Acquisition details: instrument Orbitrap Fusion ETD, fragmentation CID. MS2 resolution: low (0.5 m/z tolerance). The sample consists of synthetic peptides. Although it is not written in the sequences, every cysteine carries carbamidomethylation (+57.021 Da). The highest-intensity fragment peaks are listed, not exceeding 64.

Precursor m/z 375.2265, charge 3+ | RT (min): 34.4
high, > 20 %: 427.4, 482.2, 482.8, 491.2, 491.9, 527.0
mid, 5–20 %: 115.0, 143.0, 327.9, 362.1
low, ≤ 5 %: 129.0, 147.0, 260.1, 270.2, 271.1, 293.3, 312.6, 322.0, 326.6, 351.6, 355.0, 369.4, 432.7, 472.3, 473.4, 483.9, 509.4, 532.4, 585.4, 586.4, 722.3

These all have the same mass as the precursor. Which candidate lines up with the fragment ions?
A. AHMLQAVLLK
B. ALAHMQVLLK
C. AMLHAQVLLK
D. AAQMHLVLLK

It's D: AAQMHLVLLK.

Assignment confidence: 0.99
Assignments: 115.0 [a2]; 143.0 [b2]; 271.1 [b3]; 327.9 [y8^3]; 351.6 [y9^3]; 362.1 [y6^2]; 369.4 [precursor-H2O^3]; 427.4 [y7^2]; 472.3 [y4]; 491.2 [y8^2]; 527.0 [y9^2]; 585.4 [y5]